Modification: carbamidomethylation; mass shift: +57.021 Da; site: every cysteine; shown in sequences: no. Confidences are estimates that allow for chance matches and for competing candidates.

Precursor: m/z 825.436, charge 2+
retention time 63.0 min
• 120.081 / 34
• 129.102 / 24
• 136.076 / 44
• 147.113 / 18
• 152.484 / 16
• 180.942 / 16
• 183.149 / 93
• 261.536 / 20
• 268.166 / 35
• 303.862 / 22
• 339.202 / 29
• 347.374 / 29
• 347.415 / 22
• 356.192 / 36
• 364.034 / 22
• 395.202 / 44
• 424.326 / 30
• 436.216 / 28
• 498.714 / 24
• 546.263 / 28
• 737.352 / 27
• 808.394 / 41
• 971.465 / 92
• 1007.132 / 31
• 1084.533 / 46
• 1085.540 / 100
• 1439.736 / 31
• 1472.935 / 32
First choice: PLGANILYAINDYGR
Probability correct: 0.99
Modifications: none | Elemental formula: C75H116N20O22 | Bond coverage: 8 of 14 | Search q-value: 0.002 | Observed mass: 1648.857 Da | Cleavage: one end was not made by the enzyme
Matched peaks:
ion	m/z
y3	395.202
y6	737.352
y7	808.394
y8	971.465
y9	1084.533
y13	1439.736
b3	268.166
b4	339.202
b5-17	436.216
a2	183.149
int(LGAN)	356.192
imm. Y	136.076

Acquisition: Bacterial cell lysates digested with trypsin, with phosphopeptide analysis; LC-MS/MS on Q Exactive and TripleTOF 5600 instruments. Sample details: organism: Helicobacter pylori. The sample was digested using trypsin.